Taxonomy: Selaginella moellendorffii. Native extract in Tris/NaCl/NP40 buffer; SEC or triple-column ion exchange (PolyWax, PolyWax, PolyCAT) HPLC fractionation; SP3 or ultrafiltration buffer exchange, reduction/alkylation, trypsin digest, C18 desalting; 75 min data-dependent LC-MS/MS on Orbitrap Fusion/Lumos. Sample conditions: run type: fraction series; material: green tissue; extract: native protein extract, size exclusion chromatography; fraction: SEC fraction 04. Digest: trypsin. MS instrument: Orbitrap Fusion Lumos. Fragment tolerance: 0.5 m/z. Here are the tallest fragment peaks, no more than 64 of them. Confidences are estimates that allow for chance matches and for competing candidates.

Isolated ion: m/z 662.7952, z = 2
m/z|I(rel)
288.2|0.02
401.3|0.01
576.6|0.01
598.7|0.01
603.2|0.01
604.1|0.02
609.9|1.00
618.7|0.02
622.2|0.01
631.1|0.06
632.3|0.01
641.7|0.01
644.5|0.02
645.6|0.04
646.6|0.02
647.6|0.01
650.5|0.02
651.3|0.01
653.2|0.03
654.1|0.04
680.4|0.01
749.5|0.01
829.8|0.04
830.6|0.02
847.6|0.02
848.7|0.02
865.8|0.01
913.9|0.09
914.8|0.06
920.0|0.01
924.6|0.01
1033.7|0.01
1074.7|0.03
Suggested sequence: AGYGESDPFPER, 90%
PTMs: none | Elemental formula: C58H81N15O21 | Monoisotopic mass: 1323.5731 Da | Error: +2.0 ppm | Share of listed intensity explained: 9% | Neutral mass: 1323.576 Da
Peak identities:
645.6	y5
646.6	y5 isotope
654.1	p-H2O++
680.4	b7
847.6	y7
924.6	b9